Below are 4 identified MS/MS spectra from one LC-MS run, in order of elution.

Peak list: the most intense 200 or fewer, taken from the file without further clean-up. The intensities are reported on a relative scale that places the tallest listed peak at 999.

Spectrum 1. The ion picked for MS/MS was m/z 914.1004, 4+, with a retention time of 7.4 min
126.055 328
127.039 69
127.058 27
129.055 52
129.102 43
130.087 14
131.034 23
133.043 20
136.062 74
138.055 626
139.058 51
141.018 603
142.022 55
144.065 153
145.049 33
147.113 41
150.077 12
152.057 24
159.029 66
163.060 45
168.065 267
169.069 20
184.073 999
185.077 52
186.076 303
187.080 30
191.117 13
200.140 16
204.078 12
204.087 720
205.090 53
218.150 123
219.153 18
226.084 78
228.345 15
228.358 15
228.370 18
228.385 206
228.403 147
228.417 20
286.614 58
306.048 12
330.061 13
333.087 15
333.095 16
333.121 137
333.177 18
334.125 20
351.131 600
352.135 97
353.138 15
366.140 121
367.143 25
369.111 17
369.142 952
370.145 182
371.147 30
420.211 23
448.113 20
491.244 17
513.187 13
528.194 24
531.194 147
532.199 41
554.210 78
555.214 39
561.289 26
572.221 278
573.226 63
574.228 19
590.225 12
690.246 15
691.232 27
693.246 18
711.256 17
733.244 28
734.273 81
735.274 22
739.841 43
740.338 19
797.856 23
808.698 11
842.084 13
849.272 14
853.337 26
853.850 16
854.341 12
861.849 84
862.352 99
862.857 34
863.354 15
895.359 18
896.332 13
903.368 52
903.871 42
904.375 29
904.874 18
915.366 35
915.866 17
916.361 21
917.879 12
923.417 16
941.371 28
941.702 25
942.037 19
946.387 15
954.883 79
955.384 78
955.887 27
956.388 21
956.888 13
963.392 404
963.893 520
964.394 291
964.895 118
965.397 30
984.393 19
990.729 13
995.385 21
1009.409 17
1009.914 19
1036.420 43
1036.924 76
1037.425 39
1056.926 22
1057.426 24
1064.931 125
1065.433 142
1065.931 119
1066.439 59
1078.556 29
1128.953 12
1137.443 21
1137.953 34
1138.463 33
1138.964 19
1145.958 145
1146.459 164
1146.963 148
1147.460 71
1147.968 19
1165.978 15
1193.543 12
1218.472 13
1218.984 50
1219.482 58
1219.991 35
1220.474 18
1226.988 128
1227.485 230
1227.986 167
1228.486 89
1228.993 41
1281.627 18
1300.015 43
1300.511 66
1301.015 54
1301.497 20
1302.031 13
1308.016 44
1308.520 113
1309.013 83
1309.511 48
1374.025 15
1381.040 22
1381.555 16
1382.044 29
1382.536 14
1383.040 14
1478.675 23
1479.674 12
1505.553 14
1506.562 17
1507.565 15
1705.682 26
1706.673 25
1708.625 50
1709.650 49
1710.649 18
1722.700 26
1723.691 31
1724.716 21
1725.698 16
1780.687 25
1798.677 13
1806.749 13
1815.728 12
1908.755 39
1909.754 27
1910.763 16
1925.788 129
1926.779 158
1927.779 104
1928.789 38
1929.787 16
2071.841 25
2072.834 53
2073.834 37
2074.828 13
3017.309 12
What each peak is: y1-H2O (129.102), a1 (133.043), oxonium HexNAc fragment (138.055), oxonium HexNAc fragment M+1 (139.058), oxonium HexNAc fragment (144.065), y1 (147.113), oxonium HexNAc-2H2O (168.065), oxonium HexNAc-2H2O M+1 (169.069), oxonium HexNAc-H2O (186.076), oxonium HexNAc-H2O M+1 (187.080), y2-H2O (200.140), oxonium HexNAc (204.087), oxonium HexNAc M+1 (205.090), y2 (218.150), y2 M+1 (219.153), b3 (333.087), y3 (333.177), oxonium HexHexNAc (366.140), oxonium HexHexNAc M+1 (367.143), y4 (420.211), b4 (448.113), y5 (491.244), oxonium Hex2HexNAc (528.194), b7 (733.244), Y0(2+) (861.849), Y0(2+) M+1 (862.352), Y0(2+) M+2 (862.857), Y0(2+) M+3 (863.354), Y1(2+) (963.392), Y1(2+) M+1 (963.893), Y1(2+) M+2 (964.394), Y1(2+) M+3 (964.895), Y1+Fuc(2+) (1036.420), Y1+Fuc(2+) M+1 (1036.924), Y1+Fuc(2+) M+2 (1037.425), Y2(2+) (1064.931), Y2(2+) M+1 (1065.433), Y2(2+) M+2 (1065.931), Y2(2+) M+3 (1066.439), Y2+Fuc(2+) (1137.953), Y2+Fuc(2+) M+1 (1138.463), Y2+Fuc(2+) M+2 (1138.964), Y3(2+) (1145.958), Y3(2+) M+1 (1146.459), Y3(2+) M+2 (1146.963), Y3(2+) M+3 (1147.460), precursor(3+) (1218.472), Y4(2+) (1226.988), Y4(2+) M+1 (1227.485), Y4(2+) M+2 (1227.986), Y4(2+) M+3 (1228.486), Y5(2+) (1308.016), Y5(2+) M+1 (1308.520), Y5(2+) M+2 (1309.013), Y5(2+) M+3 (1309.511), Y0 (1722.700), Y0 M+1 (1723.691), Y1 (1925.788), Y1 M+1 (1926.779), Y1 M+2 (1927.779), Y1 M+3 (1928.789), Y1+Fuc (2071.841), Y1+Fuc M+1 (2072.834), Y1+Fuc M+2 (2073.834), Y1+Fuc M+3 (2074.828)
Assignment: C(cam)GDDGIDDRNN(HexNAc4Hex6Fuc1)ASDAK 0.90
Bond coverage: 8 of 15; Precursor neutral mass: 3652.372 Da; Stretches of unproven order: C1-D3, G5-D7, D8-N11

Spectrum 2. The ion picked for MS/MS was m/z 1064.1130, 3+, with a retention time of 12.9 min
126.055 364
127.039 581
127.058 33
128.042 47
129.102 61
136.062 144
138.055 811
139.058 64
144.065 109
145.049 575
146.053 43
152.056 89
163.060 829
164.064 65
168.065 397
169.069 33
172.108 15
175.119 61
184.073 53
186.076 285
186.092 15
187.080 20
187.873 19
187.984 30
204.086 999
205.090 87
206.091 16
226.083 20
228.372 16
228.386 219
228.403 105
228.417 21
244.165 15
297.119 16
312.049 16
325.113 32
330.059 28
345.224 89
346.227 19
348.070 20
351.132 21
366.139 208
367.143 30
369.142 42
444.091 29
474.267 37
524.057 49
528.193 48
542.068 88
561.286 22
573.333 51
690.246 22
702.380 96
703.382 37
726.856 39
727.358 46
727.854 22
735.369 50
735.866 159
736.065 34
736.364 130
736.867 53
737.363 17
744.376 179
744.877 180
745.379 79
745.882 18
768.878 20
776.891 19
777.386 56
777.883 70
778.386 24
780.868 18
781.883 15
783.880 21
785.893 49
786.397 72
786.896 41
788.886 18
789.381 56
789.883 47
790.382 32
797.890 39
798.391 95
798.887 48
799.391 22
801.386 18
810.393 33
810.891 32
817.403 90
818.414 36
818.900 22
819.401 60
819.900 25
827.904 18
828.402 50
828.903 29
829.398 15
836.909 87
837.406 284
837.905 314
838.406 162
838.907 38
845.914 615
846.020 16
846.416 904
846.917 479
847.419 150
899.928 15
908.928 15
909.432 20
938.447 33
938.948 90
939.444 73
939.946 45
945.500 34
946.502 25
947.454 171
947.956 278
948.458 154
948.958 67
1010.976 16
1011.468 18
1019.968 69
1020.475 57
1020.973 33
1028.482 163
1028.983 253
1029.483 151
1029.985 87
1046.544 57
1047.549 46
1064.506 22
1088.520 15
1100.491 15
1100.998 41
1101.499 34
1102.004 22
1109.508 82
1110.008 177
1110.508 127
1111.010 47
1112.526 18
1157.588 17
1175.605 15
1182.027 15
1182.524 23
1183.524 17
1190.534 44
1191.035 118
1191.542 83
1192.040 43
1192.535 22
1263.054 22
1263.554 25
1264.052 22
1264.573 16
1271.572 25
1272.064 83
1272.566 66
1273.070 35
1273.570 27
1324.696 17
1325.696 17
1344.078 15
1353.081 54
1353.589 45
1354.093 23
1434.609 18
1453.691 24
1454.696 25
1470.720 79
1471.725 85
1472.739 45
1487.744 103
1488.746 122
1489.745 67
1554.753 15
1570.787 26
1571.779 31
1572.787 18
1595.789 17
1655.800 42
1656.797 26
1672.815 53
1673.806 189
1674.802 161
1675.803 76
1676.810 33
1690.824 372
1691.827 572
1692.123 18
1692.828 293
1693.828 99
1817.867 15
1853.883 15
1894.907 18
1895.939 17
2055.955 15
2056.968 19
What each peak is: oxonium HexNAc fragment (138.055), oxonium HexNAc fragment M+1 (139.058), oxonium HexNAc fragment (144.065), oxonium HexNAc-2H2O (168.065), oxonium HexNAc-2H2O M+1 (169.069), y1 (175.119), oxonium HexNAc-H2O (186.076), oxonium HexNAc-H2O M+1 (187.080), oxonium HexNAc (204.086), oxonium HexNAc M+1 (205.090), oxonium HexNAc M+2 (206.091), y3 (345.224), y3 M+1 (346.227), oxonium HexHexNAc (366.139), oxonium HexHexNAc M+1 (367.143), y4 (474.267), oxonium Hex2HexNAc (528.193), y5 (573.333), y6 (702.380), y6 M+1 (703.382), Y0(2+) (744.376), Y0(2+) M+1 (744.877), Y0(2+) M+2 (745.379), Y0(2+) M+3 (745.882), y7 (817.403), y7 M+1 (818.414), Y1(2+) (845.914), Y1(2+) M+1 (846.416), Y1(2+) M+2 (846.917), Y1(2+) M+3 (847.419), y8 (945.500), y8 M+1 (946.502), Y2(2+) (947.454), Y2(2+) M+1 (947.956), Y2(2+) M+2 (948.458), Y2(2+) M+3 (948.958), Y3(2+) (1028.482), Y3(2+) M+1 (1028.983), Y3(2+) M+2 (1029.483), Y3(2+) M+3 (1029.985), y9 (1046.544), y9 M+1 (1047.549), Y4(2+) (1109.508), Y4(2+) M+1 (1110.008), Y4(2+) M+2 (1110.508), Y4(2+) M+3 (1111.010), Y5(2+) (1190.534), Y5(2+) M+1 (1191.035), Y5(2+) M+2 (1191.542), Y5(2+) M+3 (1192.040), Y0 (1487.744), Y0 M+1 (1488.746), Y0 M+2 (1489.745), Y1 (1690.824), Y1 M+1 (1691.827), Y1 M+2 (1692.828), Y1 M+3 (1693.828)
Assignment: QAN(HexNAc2Hex8)QTKDEVEGLR 0.90
Bond coverage: 8 of 12; Precursor neutral mass: 3189.317 Da; Stretches of unproven order: Q1-Q4, G11-L12

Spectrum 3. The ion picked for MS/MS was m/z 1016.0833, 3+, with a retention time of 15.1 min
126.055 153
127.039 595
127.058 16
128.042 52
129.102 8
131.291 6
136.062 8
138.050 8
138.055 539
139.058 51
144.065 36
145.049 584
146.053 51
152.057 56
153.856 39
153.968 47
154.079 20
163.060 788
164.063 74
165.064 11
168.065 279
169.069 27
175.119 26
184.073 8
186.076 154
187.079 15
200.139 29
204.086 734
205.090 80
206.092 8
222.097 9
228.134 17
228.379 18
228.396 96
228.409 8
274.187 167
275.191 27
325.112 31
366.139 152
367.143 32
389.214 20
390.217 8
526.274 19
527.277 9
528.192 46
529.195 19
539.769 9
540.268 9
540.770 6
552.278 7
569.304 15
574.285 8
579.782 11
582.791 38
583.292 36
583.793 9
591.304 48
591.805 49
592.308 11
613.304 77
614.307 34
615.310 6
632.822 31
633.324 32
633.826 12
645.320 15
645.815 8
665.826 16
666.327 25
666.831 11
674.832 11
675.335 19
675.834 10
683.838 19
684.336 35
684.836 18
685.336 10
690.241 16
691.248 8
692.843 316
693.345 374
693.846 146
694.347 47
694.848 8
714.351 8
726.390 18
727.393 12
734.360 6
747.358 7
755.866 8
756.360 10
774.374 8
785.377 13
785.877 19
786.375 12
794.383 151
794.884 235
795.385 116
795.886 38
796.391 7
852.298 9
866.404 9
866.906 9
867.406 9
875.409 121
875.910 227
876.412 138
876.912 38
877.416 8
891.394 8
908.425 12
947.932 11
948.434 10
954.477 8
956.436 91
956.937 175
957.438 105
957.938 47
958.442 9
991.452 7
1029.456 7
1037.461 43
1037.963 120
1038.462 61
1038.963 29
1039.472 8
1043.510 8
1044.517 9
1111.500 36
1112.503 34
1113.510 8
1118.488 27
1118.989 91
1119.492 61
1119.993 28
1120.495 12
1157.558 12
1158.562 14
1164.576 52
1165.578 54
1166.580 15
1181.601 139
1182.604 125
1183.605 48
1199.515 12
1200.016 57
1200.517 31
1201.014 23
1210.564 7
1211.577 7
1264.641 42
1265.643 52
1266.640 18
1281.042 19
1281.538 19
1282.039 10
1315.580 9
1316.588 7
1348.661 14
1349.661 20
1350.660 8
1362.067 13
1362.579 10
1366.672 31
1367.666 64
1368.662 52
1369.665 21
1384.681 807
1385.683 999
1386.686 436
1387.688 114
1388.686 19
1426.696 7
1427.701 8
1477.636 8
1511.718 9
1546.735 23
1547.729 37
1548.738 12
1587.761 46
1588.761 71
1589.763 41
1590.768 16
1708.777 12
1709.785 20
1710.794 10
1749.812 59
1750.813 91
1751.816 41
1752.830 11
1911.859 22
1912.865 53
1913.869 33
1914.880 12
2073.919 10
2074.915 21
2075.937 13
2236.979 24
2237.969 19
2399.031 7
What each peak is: oxonium HexNAc fragment (138.055), oxonium HexNAc fragment M+1 (139.058), oxonium HexNAc fragment (144.065), oxonium HexNAc-2H2O (168.065), oxonium HexNAc-2H2O M+1 (169.069), y1 (175.119), oxonium HexNAc-H2O (186.076), oxonium HexNAc-H2O M+1 (187.079), a2 (200.139), oxonium HexNAc (204.086), oxonium HexNAc M+1 (205.090), oxonium HexNAc M+2 (206.092), b2 (228.134), y2 (274.187), y2 M+1 (275.191), oxonium HexHexNAc (366.139), oxonium HexHexNAc M+1 (367.143), y3 (389.214), y3 M+1 (390.217), y4 (526.274), y4 M+1 (527.277), oxonium Hex2HexNAc (528.192), oxonium Hex2HexNAc M+1 (529.195), b5 (569.304), Y0(2+) (591.304), Y0(2+) M+1 (591.805), Y0(2+) M+2 (592.308), y5 (613.304), y5 M+1 (614.307), y5 M+2 (615.310), Y1(2+) (692.843), Y1(2+) M+1 (693.345), Y1(2+) M+2 (693.846), Y1(2+) M+3 (694.347), y6 (726.390), y6 M+1 (727.393), Y2(2+) (794.383), Y2(2+) M+1 (794.884), Y2(2+) M+2 (795.385), Y2(2+) M+3 (795.886), Y3(2+) (875.409), Y3(2+) M+1 (875.910), Y3(2+) M+2 (876.412), Y3(2+) M+3 (876.912), b8 (908.425), Y4(2+) (956.436), Y4(2+) M+1 (956.937), Y4(2+) M+2 (957.438), Y4(2+) M+3 (957.938), Y5(2+) (1037.461), Y0 (1181.601), Y0 M+1 (1182.604), Y0 M+2 (1183.605), Y1 (1384.681), Y1 M+1 (1385.683), Y1 M+2 (1386.686), Y1 M+3 (1387.688), Y2 (1587.761), Y2 M+1 (1588.761), Y2 M+2 (1589.763), Y2 M+3 (1590.768), Y3 (1749.812), Y3 M+1 (1750.813), Y3 M+2 (1751.816), Y3 M+3 (1752.830), Y4 (1911.859), Y5 (2073.919), Y5 M+1 (2074.915)
Assignment: NLNN(HexNAc2Hex9)ISHDVR 0.90
Bond coverage: 7 of 9; Precursor neutral mass: 3045.228 Da; Stretches of unproven order: N1-L2

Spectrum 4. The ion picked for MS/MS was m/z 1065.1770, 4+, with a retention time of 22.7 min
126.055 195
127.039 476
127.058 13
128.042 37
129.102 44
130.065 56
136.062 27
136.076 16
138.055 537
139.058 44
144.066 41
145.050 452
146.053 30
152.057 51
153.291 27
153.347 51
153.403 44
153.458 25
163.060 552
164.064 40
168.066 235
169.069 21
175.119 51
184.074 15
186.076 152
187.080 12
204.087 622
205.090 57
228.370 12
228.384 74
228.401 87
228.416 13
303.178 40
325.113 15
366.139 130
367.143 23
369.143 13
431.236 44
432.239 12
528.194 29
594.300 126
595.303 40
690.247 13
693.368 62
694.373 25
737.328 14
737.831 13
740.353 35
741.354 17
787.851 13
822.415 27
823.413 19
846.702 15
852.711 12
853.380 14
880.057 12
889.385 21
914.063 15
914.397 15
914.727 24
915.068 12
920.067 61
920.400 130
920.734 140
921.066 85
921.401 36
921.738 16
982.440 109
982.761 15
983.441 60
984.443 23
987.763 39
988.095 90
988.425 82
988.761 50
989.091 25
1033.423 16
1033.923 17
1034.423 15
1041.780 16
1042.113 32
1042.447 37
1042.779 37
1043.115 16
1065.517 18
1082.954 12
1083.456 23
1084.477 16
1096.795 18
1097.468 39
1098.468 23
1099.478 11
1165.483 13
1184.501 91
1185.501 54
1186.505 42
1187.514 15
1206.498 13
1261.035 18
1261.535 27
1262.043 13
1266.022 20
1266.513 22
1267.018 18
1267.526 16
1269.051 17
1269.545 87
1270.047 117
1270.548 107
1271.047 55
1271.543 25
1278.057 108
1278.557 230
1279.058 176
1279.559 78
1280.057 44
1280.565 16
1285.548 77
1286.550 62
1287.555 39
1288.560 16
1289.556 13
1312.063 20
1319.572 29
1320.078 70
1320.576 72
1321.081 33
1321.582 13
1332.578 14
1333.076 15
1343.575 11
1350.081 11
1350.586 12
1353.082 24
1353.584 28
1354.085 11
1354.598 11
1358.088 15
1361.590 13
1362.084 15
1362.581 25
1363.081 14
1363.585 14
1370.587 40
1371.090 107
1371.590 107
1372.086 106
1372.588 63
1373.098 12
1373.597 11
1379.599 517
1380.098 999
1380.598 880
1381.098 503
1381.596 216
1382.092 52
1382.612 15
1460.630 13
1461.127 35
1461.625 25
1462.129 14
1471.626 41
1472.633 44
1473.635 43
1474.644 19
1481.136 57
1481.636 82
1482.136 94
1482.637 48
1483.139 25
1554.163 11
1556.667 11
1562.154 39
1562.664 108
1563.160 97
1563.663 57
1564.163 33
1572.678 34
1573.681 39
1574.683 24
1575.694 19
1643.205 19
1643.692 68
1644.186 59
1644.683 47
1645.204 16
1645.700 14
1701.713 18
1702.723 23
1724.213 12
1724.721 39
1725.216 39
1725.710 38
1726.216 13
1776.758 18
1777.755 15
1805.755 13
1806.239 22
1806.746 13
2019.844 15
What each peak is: imm Y (136.076), oxonium HexNAc fragment (138.055), oxonium HexNAc fragment M+1 (139.058), oxonium HexNAc fragment (144.066), oxonium HexNAc-2H2O (168.066), oxonium HexNAc-2H2O M+1 (169.069), y1 (175.119), oxonium HexNAc-H2O (186.076), oxonium HexNAc-H2O M+1 (187.080), oxonium HexNAc (204.087), oxonium HexNAc M+1 (205.090), y2 (303.178), oxonium HexHexNAc (366.139), oxonium HexHexNAc M+1 (367.143), y3 (431.236), y3 M+1 (432.239), oxonium Hex2HexNAc (528.194), y4 (594.300), y4 M+1 (595.303), y5 (693.368), y5 M+1 (694.373), b6 (740.353), b6 M+1 (741.354), y6 (822.415), y6 M+1 (823.413), Y1(3+) (920.067), Y1(3+) M+1 (920.400), Y1(3+) M+2 (920.734), Y1(3+) M+3 (921.066), y7 (982.440), y7 M+1 (983.441), y7 M+2 (984.443), Y2(3+) (987.763), Y2(3+) M+1 (988.095), Y2(3+) M+2 (988.425), Y2(3+) M+3 (988.761), Y3(3+) (1041.780), Y3(3+) M+1 (1042.113), Y3(3+) M+2 (1042.447), Y3(3+) M+3 (1042.779), b9 (1084.477), y8 (1097.468), y8 M+1 (1098.468), y8 M+2 (1099.478), y9 (1184.501), y9 M+1 (1185.501), y9 M+2 (1186.505), y9 M+3 (1187.514), Y0(2+) (1278.057), Y0(2+) M+1 (1278.557), Y0(2+) M+2 (1279.058), Y0(2+) M+3 (1279.559), y10 (1285.548), y10 M+1 (1286.550), y10 M+2 (1287.555), y10 M+3 (1288.560), Y1(2+) (1379.599), Y1(2+) M+1 (1380.098), Y1(2+) M+2 (1380.598), Y1(2+) M+3 (1381.098), y11 (1471.626), y11 M+1 (1472.633), y11 M+2 (1473.635), y11 M+3 (1474.644), Y2(2+) (1481.136), Y2(2+) M+1 (1481.636), Y2(2+) M+2 (1482.136), Y2(2+) M+3 (1482.637), Y3(2+) (1562.154), Y3(2+) M+1 (1562.664), Y3(2+) M+2 (1563.160), Y3(2+) M+3 (1563.663), y12 (1572.678), b13 (1573.681), b13 M+1 (1574.683), b13 M+2 (1575.694), y13 (1701.713), y13 M+1 (1702.723), Y5(2+) (1724.213), Y5(2+) M+1 (1724.721), Y5(2+) M+2 (1725.216), Y5(2+) M+3 (1725.710)
Assignment: KVC(cam)TNHN(HexNAc2Hex8)ETWTSDC(cam)EVYQQR 0.90
Bond coverage: 14 of 19; Precursor neutral mass: 4256.679 Da; Stretches of unproven order: K1-H6

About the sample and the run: The study covers Spodoptera frugiperda and Trichoplusia ni. Conditions of this sample: strain: Sf9; material: whole cell lysate; medium: IPL-41 medium without additives; time: 4 days; extract: tryptic glycopeptides, IP-HILIC enriched; fraction: IP-HILIC fraction 39. The proteins had been digested by trypsin. Measurements were performed with Orbitrap Exploris 480 as the instrument.